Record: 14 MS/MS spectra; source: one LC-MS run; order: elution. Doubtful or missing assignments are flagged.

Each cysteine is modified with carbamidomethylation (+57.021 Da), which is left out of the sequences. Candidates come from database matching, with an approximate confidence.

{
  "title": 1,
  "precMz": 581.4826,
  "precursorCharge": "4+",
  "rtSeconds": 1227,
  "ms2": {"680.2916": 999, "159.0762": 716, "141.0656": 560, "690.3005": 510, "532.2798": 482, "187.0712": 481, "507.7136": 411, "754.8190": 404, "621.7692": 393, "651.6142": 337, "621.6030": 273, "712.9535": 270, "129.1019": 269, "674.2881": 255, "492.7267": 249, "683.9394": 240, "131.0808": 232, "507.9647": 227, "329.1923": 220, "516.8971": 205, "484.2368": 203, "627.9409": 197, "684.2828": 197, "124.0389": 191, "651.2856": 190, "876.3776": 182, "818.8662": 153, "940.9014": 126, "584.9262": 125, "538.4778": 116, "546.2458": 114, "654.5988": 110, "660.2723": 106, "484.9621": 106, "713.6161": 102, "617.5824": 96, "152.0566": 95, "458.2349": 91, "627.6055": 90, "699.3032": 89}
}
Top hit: GESAEDKEHEEGRDS[Phospho]EEGPR
Confidence: very high
Alternatives: none in contention
Error: -0.9 ppm
Precursor neutral mass: 2321.901 Da
Fragment assignments:
159.08,a2
187.07,b2
329.19,y3
458.23,y4
492.73,y9-H3PO4++
621.77,y11-H3PO4++
683.94,y17+++
690.30,y12-H3PO4++
712.95,y18+++
754.82,y13-H3PO4++
818.87,y14-H3PO4++
876.38,y15-H3PO4++
940.90,y16-H3PO4++

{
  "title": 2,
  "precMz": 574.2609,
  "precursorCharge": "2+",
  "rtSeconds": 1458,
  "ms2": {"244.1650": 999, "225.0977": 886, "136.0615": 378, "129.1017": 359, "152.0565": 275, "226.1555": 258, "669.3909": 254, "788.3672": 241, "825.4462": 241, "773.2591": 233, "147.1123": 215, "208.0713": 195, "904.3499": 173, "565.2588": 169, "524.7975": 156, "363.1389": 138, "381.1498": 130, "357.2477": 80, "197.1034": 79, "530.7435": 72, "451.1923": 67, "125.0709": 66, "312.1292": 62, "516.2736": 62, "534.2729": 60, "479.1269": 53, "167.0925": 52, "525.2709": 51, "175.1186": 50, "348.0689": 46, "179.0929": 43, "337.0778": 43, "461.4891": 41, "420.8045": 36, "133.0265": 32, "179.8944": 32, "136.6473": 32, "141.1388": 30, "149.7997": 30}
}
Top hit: SHSS[Phospho]PSQIPK
Confidence: very high
Alternatives: none in contention
Error: +0.2 ppm
Precursor neutral mass: 1146.507 Da
Fragment assignments:
129.10,y1-H2O
147.11,y1
197.10,a2
225.10,b2
226.16,y2-H2O
244.17,y2
312.13,b3
357.25,y3
381.15,b4-H3PO4
479.13,b4
525.27,precursor-H3PO4++
530.74,y9++
565.26,precursor-H2O++
669.39,y6
773.26,b7-H2O
825.45,y8-H3PO4
904.35,b8

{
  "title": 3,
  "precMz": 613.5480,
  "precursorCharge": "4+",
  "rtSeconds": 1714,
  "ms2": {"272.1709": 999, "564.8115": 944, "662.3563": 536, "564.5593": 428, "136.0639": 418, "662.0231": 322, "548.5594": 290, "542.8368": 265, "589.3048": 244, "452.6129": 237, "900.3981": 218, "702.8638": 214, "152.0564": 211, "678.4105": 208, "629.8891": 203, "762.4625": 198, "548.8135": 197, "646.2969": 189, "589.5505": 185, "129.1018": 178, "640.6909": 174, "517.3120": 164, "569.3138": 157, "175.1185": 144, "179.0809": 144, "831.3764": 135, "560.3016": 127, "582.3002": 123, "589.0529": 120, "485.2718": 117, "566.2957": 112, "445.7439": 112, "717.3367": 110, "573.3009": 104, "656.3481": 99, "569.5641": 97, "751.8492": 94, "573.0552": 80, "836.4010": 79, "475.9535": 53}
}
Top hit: RVGM[Oxidation]ADANS[Phospho]PPKPLSKPRT[Phospho]PR
Confidence: moderate
Alternatives: RVGM[Oxidation]ADANS[Phospho]PPKPLS[Phospho]KPRTPR, very low
These differ only in where the modification sits.
Precursor neutral mass: 2450.163 Da
Fragment assignments, taking the likeliest candidate:
175.12,y1
272.17,y2
485.27,y12+++
517.31,y9-H3PO4++
582.30,b6-CH4SO
589.05,precursor-H3PO4++++
589.30,precursor-H3PO4++++ 13C
589.55,precursor-H3PO4++++ 13C2
629.89,y11-H3PO4++
646.30,b6
678.41,y12-H3PO4++
717.34,b7
831.38,b8
900.40,b9-H3PO4

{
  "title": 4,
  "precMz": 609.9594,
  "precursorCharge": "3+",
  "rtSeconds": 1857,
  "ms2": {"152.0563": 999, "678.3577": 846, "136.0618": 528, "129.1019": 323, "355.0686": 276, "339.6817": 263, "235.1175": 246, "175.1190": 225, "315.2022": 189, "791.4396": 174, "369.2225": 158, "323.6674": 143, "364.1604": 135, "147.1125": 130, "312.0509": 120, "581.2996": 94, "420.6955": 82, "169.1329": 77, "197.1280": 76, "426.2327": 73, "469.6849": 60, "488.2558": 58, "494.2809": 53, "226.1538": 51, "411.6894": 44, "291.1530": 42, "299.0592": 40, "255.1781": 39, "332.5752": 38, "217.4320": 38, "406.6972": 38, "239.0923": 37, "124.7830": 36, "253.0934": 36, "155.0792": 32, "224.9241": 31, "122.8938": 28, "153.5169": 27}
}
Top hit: ANSKSEGS[Phospho]PVLPHEPAK
Confidence: moderate
Alternatives: ANSKS[Phospho]EGSPVLPHEPAK, very low; ANS[Phospho]KSEGSPVLPHEPAK, very low
These differ only in where the modification sits.
Precursor neutral mass: 1826.856 Da
Fragment assignments, taking the likeliest candidate:
129.10,y1-H2O
147.11,y1
291.15,y5++
315.20,y3
339.68,y6++
364.16,int PHE
420.70,b9-H3PO4++
426.23,y4-H2O
469.68,b9++
494.28,y9++
581.30,y5
678.36,y6
791.44,y7

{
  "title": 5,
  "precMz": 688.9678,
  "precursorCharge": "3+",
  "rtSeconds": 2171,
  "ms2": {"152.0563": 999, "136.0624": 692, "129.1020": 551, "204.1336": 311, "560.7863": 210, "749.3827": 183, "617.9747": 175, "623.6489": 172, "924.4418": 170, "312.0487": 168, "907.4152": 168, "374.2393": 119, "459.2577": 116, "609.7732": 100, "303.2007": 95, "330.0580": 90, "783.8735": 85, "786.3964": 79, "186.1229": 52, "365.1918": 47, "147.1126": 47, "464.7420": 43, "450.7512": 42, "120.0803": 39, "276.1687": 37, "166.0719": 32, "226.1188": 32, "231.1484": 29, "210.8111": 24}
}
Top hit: KFSKEEPVS[Phospho]S[Phospho]GPEEAVGK
Confidence: high
Alternatives: none in contention
Error: -1.8 ppm
Precursor neutral mass: 2063.882 Da
Fragment assignments:
120.08,Imm-F
129.10,y1-H2O
147.11,y1
186.12,y2-H2O
204.13,y2
276.17,b2
303.20,y3
365.19,y7++
374.24,y4
464.74,b8-NH3++
609.77,y12-H3PO4++
749.38,b6
786.40,y8

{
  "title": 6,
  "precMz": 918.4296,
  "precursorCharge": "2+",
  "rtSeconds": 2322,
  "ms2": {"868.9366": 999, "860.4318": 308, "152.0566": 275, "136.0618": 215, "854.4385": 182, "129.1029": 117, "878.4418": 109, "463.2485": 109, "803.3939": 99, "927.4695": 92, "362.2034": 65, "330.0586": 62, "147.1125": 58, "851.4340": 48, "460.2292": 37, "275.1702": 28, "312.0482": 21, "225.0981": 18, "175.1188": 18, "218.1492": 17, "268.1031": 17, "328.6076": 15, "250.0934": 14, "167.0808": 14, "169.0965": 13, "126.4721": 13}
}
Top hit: RS[Phospho]SFSEGQTLTVTSGAK
Confidence: very low
Alternatives: RSS[Phospho]FSEGQTLTVTSGAK, very low; RSSFS[Phospho]EGQTLTVTSGAK, very low; RSSFSEGQT[Phospho]LTVTSGAK, very low
These differ only in where the modification sits.
Precursor neutral mass: 1834.845 Da
Fragment assignments, taking the likeliest candidate:
129.10,y1-H2O
147.11,y1
218.15,y2
275.17,y3
362.20,y4
460.23,b4-H3PO4
463.25,y5

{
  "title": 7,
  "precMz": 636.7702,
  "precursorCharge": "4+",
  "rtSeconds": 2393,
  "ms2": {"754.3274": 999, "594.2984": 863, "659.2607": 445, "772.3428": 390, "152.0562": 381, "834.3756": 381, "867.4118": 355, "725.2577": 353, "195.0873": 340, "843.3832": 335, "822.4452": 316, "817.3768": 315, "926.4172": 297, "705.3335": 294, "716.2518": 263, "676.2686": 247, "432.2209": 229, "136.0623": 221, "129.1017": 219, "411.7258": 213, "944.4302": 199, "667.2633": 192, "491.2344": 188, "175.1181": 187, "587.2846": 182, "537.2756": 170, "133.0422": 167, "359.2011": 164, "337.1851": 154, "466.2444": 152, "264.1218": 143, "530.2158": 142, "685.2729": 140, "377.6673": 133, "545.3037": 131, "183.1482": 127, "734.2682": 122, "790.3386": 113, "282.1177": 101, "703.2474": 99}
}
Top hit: GHSTGYESDNHTT[Phospho]PILCGAQYR
Confidence: very low
Alternatives: GHSTGYES[Phospho]DNHTTPILCGAQYR, very low; GHST[Phospho]GYESDNHTTPILCGAQYR, very low; GHSTGYESDNHT[Phospho]TPILCGAQYR, very low
These differ only in where the modification sits.
Precursor neutral mass: 2543.052 Da
Fragment assignments, taking the likeliest candidate:
133.04,Imm-C(cam)
175.12,y1
195.09,b2
282.12,b3
377.67,y6++
466.24,y3
537.28,y4
594.30,y5
685.27,b13-H3PO4++
725.26,b13-H2O++
754.33,y6
790.34,b15-H3PO4++
867.41,y7

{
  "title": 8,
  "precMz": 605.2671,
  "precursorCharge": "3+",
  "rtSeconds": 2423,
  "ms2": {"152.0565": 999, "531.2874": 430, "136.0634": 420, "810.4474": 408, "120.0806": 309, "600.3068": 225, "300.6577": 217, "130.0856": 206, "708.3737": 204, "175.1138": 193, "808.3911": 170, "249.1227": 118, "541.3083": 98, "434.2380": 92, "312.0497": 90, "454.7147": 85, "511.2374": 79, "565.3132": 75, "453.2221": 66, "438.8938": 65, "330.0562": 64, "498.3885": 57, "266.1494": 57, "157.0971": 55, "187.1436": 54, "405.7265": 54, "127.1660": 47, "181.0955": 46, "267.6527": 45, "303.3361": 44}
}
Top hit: T[Phospho]TSQAHSLPLS[Phospho]PASTR
Confidence: very low
Alternatives: TTS[Phospho]QAHSLPLS[Phospho]PASTR, very low; TT[Phospho]SQAHSLPLS[Phospho]PASTR, very low; TTSQAHS[Phospho]LPLS[Phospho]PASTR, very low
These differ only in where the modification sits.
Precursor neutral mass: 1812.779 Da
Fragment assignments, taking the likeliest candidate:
266.15,y5++
300.66,y6-H3PO4++
405.73,y8-H3PO4++
434.24,y4
453.22,b9-H3PO4++
454.71,y8++
531.29,y5
600.31,y6-H3PO4
808.39,b8-H3PO4
810.45,y8-H3PO4

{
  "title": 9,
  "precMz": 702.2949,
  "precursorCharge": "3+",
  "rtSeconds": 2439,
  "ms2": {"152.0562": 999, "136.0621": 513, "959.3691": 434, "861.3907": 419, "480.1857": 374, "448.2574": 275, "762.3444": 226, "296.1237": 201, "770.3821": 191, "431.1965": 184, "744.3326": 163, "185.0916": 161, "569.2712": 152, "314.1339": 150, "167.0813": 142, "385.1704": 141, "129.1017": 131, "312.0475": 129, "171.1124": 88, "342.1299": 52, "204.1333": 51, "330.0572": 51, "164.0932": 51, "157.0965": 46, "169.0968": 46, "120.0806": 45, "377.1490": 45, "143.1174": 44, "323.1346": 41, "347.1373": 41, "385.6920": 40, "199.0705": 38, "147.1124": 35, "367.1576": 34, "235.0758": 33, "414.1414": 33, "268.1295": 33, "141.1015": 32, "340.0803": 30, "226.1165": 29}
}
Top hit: VASM[Oxidation]AQSAPSEAPSCS[Phospho]PFGK
Confidence: moderate
Alternatives: VASM[Oxidation]AQSAPSEAPS[Phospho]CSPFGK, very low
These differ only in where the modification sits.
Precursor neutral mass: 2103.863 Da
Fragment assignments, taking the likeliest candidate:
120.08,Imm-F
129.10,y1-H2O
143.12,a2
147.11,y1
171.11,b2
204.13,y2
296.12,int PSE-H2O
314.13,int PSE
347.14,int M[Oxidation]AQ
377.15,int ASM[Oxidation]A
385.17,int APSE
431.20,y8-H3PO4++
448.26,y4
480.19,y8++
744.33,b8-H2O
762.34,b8
861.39,y8-H3PO4
959.37,y8

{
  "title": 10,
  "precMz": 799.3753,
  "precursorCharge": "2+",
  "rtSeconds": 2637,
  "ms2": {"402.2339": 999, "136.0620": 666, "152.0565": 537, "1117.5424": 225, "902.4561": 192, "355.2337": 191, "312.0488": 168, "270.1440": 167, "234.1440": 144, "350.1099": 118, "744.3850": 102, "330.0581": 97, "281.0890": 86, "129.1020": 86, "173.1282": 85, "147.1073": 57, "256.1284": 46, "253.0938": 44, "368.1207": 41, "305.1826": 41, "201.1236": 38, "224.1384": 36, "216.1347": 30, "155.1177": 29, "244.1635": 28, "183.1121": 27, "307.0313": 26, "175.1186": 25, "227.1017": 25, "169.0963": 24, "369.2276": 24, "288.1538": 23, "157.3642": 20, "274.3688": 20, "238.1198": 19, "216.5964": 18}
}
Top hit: S[Phospho]ISLSQSAENVPASK
Confidence: moderate
Alternatives: SIS[Phospho]LSQSAENVPASK, very low
These differ only in where the modification sits.
Precursor neutral mass: 1596.736 Da
Fragment assignments, taking the likeliest candidate:
129.10,y1-H2O
169.10,int PA
173.13,int IS-CO
183.11,b2-H3PO4
201.12,int IS
216.13,y2-H2O
234.14,y2
238.12,int PAS-H2O
253.09,a2
256.13,int PAS
270.14,b3-H3PO4
281.09,b2
288.15,y3-NH3
305.18,y3
350.11,b3-H2O
368.12,b3
402.23,y4
744.39,y7
902.46,y9
1117.54,y11

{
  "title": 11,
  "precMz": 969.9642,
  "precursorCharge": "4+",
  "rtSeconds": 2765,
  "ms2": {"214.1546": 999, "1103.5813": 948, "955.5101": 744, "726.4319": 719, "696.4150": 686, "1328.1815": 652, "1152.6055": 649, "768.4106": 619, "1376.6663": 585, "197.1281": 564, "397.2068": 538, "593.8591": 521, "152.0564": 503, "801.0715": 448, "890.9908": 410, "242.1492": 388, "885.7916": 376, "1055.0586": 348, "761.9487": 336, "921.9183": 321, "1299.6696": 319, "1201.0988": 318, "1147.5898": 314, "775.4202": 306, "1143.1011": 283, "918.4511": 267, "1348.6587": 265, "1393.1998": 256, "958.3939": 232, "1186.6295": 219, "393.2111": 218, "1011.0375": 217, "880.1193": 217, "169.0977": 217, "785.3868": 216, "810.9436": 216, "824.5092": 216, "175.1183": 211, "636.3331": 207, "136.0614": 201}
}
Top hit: QLPALDGSLMGPES[Phospho]PPAQEEEAPVS[Phospho]PHKKPAPQKR
Confidence: high
Alternatives: QLPALDGS[Phospho]LMGPESPPAQEEEAPVS[Phospho]PHKKPAPQKR, very low
These differ only in where the modification sits.
Error: -1.1 ppm
Precursor neutral mass: 3875.828 Da
Fragment assignments, taking the likeliest candidate:
169.10,int PA
175.12,y1
197.13,int PV
214.15,a2
242.15,b2
393.21,b4-NH3
397.21,int PALD
593.86,y10++
696.42,y6
726.43,y13-H3PO4++
761.95,y14-H3PO4++
775.42,y13++
801.07,y21+++
810.94,y14++
824.51,y7
890.99,y16-H3PO4++
955.51,y17-H3PO4++
1055.06,y19-H3PO4++
1103.58,y20-H3PO4++
1201.10,y21++
1348.66,y24-H3PO4++

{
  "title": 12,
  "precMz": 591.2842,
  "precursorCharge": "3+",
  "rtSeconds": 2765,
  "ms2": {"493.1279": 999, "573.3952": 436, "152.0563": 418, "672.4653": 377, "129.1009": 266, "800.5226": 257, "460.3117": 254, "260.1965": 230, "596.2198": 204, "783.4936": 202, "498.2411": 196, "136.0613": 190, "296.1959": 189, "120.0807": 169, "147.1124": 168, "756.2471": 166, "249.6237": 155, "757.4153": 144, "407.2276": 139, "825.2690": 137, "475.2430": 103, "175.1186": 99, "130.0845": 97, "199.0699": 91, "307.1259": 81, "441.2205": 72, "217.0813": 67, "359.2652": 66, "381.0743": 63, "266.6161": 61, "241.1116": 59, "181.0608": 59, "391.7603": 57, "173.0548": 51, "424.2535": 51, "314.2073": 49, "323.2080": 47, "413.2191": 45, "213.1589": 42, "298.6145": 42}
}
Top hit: SRS[Phospho]QGCSEQVLTVLK
Confidence: moderate
Alternatives: S[Phospho]RSQGCSEQVLTVLK, very low
These differ only in where the modification sits.
Precursor neutral mass: 1770.831 Da
Fragment assignments, taking the likeliest candidate:
129.10,y1-H2O
130.08,y1-NH3
147.11,y1
199.07,int SE-H2O
213.16,int VL
217.08,int SE
249.62,b5-H3PO4++
260.20,y2
296.20,int VLT-H2O
298.61,b5++
314.21,int VLT
359.27,y3
391.76,y7-H2O++
441.22,b4-H3PO4
460.31,y4
498.24,b5-H3PO4
573.40,y5
596.22,b5
672.47,y6
756.25,b6
783.49,y7-NH3
800.52,y7
825.27,b7-H2O

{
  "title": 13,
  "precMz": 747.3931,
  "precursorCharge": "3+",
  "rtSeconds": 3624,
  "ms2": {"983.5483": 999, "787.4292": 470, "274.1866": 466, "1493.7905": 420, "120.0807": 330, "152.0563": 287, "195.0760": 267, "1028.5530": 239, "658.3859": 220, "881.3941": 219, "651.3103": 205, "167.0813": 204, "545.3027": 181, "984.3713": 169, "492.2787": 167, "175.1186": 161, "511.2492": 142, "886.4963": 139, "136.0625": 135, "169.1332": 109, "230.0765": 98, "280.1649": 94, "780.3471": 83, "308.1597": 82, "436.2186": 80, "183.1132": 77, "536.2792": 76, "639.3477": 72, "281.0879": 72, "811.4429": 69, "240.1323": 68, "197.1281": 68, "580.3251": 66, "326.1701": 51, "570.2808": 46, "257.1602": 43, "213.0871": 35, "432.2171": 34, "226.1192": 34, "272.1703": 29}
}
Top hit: IS[Phospho]PIQKPQGLDPVEILQER
Confidence: very high
Alternatives: none in contention
Error: -1.7 ppm
Precursor neutral mass: 2239.157 Da
Fragment assignments:
169.13,int PV-CO
175.12,y1
183.11,b2-H3PO4
197.13,int PV
213.09,int DP
226.12,int PQ
257.16,int QK
280.16,b3-H3PO4
281.09,b2
326.17,int LDP
432.22,y3
492.28,y8++
511.25,int PQGLD
545.30,y4
580.33,b11-H3PO4++
658.39,y5
787.43,y6
811.44,y14++
886.50,y7
983.55,y8
1493.79,y13

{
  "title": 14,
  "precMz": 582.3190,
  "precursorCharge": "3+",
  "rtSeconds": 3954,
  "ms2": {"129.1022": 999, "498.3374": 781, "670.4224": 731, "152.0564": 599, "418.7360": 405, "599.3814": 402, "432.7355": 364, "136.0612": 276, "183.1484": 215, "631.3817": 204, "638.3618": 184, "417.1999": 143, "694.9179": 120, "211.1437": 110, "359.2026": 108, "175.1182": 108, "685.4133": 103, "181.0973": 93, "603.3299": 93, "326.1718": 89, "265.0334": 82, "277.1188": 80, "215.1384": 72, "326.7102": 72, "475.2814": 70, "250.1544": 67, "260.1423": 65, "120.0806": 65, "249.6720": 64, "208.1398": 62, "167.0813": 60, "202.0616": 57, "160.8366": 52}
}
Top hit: KMPLDLS[Phospho]PLATPIIR
Confidence: high
Alternatives: none in contention
Error: -0.4 ppm
Precursor neutral mass: 1743.935 Da
Fragment assignments:
175.12,y1
249.67,y4++
260.14,b2
326.17,int PLD
326.71,y6-H2O++
432.74,b8-H3PO4++
498.34,y4
599.38,y5
670.42,y6

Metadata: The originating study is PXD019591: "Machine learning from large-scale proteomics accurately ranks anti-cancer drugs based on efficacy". The sample under study is from Homo sapiens. Conditions of this sample: material: cancer cell line. For digestion, trypsin was used. Source instrument: Q Exactive Plus.